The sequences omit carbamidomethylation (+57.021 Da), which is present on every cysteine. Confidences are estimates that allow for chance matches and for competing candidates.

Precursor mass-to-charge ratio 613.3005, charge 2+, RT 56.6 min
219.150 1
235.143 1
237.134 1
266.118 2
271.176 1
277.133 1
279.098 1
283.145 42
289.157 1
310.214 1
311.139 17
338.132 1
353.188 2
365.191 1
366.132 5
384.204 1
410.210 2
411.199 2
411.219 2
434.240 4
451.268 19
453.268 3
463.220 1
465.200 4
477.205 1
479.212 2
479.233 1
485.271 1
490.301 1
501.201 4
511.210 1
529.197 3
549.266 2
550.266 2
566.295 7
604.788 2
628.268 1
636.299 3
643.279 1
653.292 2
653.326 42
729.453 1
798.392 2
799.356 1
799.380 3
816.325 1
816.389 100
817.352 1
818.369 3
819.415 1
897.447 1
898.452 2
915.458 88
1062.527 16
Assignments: 451.268 y3; 566.295 y4; 653.326 y5; 816.389 y6; 915.458 y7; 1062.527 y8; 311.139 b2; 410.210 b3; 271.176 y2-NH3; 434.240 y3-NH3; 549.266 y4-NH3; 636.299 y5-NH3; 799.356 y6-NH3; 897.447 y7-H2O; 283.145 a2; 604.788 p-NH3^2; 279.098 int(DY); 366.132 int(YSD); 465.200 int(VYSD); 479.212 int(SDYI); 529.197 int(YSDY)
Putative peptide: YFVYSDYIR
Posterior probability: 99%
Also possible: n/a
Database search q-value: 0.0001 | Precursor neutral mass: 1224.586 Da | Order not fixed by the main ion series: Y7-R9

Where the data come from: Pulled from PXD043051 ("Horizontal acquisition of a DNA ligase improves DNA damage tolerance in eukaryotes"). The sample comes from Adineta vaga. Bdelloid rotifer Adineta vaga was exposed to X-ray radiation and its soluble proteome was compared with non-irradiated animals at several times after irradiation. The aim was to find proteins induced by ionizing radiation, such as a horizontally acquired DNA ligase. The sample: material: whole animal soluble protein extract. Protease: trypsin. Instrument for these spectra: timsTOF Pro.